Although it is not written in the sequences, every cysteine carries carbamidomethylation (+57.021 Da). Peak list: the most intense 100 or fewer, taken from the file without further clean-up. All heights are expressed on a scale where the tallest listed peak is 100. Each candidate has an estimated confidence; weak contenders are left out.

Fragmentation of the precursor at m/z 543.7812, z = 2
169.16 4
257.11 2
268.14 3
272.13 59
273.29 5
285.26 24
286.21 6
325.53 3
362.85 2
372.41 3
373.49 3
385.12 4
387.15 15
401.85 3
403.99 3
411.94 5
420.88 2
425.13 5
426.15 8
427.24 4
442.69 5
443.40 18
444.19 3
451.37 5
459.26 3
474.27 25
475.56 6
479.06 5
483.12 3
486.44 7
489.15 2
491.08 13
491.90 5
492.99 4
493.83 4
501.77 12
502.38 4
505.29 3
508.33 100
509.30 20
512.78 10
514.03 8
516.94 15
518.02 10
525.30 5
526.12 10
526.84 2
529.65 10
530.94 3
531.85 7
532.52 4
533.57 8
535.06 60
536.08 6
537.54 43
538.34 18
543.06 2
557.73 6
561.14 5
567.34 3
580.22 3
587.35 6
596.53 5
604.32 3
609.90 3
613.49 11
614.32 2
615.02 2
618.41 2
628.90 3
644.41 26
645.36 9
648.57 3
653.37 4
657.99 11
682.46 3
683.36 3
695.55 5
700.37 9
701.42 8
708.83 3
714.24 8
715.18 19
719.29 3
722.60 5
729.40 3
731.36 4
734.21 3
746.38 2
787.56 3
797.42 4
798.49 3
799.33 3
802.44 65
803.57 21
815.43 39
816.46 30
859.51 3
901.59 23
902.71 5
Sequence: NAVSAGLSDPR (confidence 99%)
Elemental formula: C44H75N15O17; Calculated mass: 1085.5465 Da; Explained intensity: 45%; Bond coverage: 8 of 10; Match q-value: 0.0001; Residues the ladder does not order: N1-A2, P10-R11
Fragment ions: 272.13 -> y2; 387.15 -> y3; 474.27 -> y4; 587.35 -> y5; 644.41 -> y6; 715.18 -> y7; 802.44 -> y8; 901.59 -> y9; 285.26 -> b3; 443.40 -> b5; 613.49 -> b7; 700.37 -> b8; 815.43 -> b9; 169.16 -> b2-17; 268.14 -> b3-17; 682.46 -> b8-18; 683.36 -> b8-17; 797.42 -> b9-18; 257.11 -> a3; 535.06 -> precursor-18^2+; 614.32 -> b7 M+1; 645.36 -> y6 M+1; 803.57 -> y8 M+1; 902.71 -> y9 M+1

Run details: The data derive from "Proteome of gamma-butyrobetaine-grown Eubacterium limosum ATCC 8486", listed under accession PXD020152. Biological source: Eubacterium limosum. The sample: strain: ATCC 8486; genome: CP019962.1; material: cells; treatment: gamma-butyrobetaine as growth substrate; dose: 50 mM; medium: defined anaerobic low salt medium. The protease used was trypsin. MS used: Orbitrap Fusion. Fragment masses are of low resolution, good to about 0.5 m/z.